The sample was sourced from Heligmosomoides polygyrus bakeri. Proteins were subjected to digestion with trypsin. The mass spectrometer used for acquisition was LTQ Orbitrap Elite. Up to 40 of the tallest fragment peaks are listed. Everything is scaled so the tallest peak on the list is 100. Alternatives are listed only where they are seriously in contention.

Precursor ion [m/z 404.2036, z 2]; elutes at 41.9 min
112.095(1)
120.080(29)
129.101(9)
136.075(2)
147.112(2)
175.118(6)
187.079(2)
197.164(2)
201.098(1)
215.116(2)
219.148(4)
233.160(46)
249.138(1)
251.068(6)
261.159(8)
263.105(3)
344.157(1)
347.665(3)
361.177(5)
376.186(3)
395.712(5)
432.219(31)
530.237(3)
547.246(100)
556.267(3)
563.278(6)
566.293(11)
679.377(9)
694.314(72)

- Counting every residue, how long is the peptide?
  Its length is 7 residues.

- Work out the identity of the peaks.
  y1+ = 175.12, y4+ = 432.22, y5+ = 547.25, y6+ = 694.31, b2+ = 261.16, b3+ = 376.19, y2-NH3+ = 215.12, y3-NH3+ = 344.16, immonium F = 120.08

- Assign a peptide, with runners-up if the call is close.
  IFDAEGR
Confidence in the match: 0.99

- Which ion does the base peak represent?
  The peak at m/z 547.246 is y5+: the last 5 residues (DAEGR), charge 1+.